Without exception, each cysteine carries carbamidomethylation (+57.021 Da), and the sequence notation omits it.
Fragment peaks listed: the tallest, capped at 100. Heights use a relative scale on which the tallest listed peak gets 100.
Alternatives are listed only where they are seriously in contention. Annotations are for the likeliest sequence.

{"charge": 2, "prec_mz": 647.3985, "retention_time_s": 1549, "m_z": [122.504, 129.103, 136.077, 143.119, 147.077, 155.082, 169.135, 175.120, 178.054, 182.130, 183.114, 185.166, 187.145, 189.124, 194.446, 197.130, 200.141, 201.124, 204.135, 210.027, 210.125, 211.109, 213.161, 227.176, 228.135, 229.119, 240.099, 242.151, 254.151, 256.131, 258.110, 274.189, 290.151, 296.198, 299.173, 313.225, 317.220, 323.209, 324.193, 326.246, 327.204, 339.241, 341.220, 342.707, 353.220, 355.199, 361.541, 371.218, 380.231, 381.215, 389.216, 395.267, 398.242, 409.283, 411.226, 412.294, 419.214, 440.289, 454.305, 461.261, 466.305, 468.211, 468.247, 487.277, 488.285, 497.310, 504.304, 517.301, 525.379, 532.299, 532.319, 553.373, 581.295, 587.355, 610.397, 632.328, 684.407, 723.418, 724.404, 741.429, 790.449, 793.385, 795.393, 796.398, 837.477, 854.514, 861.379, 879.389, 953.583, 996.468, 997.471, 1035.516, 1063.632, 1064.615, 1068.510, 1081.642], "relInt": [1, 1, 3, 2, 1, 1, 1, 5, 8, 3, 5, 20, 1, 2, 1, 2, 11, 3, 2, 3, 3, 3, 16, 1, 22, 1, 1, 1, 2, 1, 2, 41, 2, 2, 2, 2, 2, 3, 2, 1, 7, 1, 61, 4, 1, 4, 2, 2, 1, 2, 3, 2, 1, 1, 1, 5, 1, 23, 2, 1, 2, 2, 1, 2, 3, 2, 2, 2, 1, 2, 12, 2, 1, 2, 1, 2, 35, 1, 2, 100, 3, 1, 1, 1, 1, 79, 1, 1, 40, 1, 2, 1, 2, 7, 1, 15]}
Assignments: 155.082 internal GP; 169.135 internal PV-CO; 175.120 y1+; 185.166 a2+; 197.130 internal PV; 200.141 internal VQ-CO; 213.161 b2+; 228.135 internal VQ; 254.151 internal GPV; 274.189 y2+; 296.198 internal PVV; 313.225 a3+; 323.209 b3-H2O+; 324.193 b3-NH3+; 327.204 internal VQV; 341.220 b3+; 342.707 y6++; 353.220 internal GPVV; 371.218 y7++; 389.216 y3+; 398.242 internal QVIG; 411.226 internal PVVD; 412.294 a4+; 440.289 b4+; 488.285 y4+; 525.379 a5+; 532.319 y10-H2O++; 553.373 b5+; 587.355 y5+; 610.397 b6+; 684.407 y6+; 723.418 y7-H2O+; 724.404 y7-NH3+; 741.429 y7+; 854.514 y8+; 953.583 y9+; 1063.632 y10-H2O+; 1064.615 y10-NH3+; 1081.642 y10+
Suggested sequence: IVQVIGPVVDVR, high
PTMs: none; Monoisotopic mass: 1292.7816 Da; Bonds covered: 10 of 11; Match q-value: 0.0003; Source protein: ATP synthase subunit beta (atpD, Q1Q3H0); Location: 12-23; Observed mass: 1292.782 Da; Stretches of unproven order: I1-V2

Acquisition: Organism: Candidatus Kuenenia stuttgartensis. Sample conditions: run type: fraction series; strain: CSTR1; material: cell extract; extract: size exclusion fraction F4 (0.5 mL); fraction: F4. The digestion used trypsin. Measured on Orbitrap Fusion (HCD).